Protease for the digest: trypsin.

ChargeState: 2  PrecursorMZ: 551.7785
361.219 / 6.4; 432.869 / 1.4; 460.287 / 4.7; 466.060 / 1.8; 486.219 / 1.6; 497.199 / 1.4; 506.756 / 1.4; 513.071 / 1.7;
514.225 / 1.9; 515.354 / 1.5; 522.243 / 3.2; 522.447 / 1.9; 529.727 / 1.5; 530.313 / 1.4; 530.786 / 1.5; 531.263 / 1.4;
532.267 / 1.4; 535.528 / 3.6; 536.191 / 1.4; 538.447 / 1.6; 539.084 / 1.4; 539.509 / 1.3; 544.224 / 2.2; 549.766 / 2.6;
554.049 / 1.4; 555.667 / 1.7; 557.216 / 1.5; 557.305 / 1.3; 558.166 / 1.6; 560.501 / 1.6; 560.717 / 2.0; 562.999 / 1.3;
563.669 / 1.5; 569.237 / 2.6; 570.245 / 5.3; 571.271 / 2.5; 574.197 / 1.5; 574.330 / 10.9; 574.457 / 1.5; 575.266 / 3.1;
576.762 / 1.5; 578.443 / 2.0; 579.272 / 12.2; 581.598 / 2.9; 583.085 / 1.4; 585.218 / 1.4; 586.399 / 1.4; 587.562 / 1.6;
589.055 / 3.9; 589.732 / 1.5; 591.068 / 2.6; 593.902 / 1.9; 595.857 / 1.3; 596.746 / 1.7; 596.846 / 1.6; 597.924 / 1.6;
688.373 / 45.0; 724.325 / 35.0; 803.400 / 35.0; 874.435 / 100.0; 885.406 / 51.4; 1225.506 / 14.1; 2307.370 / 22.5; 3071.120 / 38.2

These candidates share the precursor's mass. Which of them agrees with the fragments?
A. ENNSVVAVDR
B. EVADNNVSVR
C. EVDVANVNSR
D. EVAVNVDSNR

Answer: B
Count of matched b and y ions: 0 for A, 6 for B, 1 for C and 2 for D.

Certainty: high
Ion assignments: [(361.219, "y3"), (460.287, "y4"), (557.305, "y5-NH3"), (574.330, "y5"), (688.373, "y6"), (724.325, "b7-H2O"), (803.400, "y7"), (874.435, "y8")]